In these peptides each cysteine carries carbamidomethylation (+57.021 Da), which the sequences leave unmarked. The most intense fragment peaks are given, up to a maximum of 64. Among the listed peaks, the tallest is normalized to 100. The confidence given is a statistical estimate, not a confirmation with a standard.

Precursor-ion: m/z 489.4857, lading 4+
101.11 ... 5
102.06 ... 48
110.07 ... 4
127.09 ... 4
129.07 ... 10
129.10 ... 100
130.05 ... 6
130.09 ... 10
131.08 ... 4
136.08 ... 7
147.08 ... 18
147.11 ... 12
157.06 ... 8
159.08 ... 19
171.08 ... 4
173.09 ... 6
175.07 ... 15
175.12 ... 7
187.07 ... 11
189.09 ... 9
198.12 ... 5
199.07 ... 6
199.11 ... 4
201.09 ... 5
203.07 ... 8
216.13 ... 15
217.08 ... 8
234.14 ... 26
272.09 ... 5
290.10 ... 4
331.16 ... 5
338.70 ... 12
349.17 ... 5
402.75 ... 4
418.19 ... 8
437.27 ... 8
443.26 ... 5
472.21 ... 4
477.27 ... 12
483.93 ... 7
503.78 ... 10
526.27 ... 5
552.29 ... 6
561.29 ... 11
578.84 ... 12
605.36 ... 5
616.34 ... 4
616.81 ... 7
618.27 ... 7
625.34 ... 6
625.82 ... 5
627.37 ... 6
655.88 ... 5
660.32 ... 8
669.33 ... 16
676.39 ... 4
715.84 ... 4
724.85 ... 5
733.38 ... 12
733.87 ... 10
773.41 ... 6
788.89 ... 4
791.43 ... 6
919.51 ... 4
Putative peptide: KSSDAESEDSKDAKKDSK (confidence 99%)
Theoretical neutral mass: 1953.9127 Da
Error: +0.5 ppm
Taxon: Homo sapiens
Residues the ladder does not order: K1-S2, S3-D4, A5-E6
Fragment matches:
- 129.10: y1-H2O
- 102.06: imm. E
- 234.14: y2
- 669.33: y12(2+)
- 216.13: b2
- 147.11: y1
- 477.27: y4
- 338.70: y6(2+)
- 561.29: y10(2+)
- 130.09: y1-NH3
- 503.78: y9(2+)
- 418.19: b4
- 660.32: y12-H2O(2+)
- 618.27: b6
- 616.81: y11-H2O(2+)
- 791.43: y7
- 773.41: y7-H2O
- 552.29: y10-H2O(2+)
- 101.11: a1
- 605.36: y5
- 443.26: KDAK internal
- 272.09: SSD-H2O internal
- 331.16: y3-H2O
- 724.85: y13-H2O(2+)
- 201.09: b4-NH3(2+)
- 625.82: y11(2+)
- 349.17: y3
- 198.12: b2-H2O
- 919.51: y8
- 676.39: y6
- 290.10: SSD internal
- 472.21: b5-NH3
- 199.11: b2-NH3

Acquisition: Sample species: Homo sapiens. The digesting enzyme was trypsin. For these spectra the fragmentation method was HCD.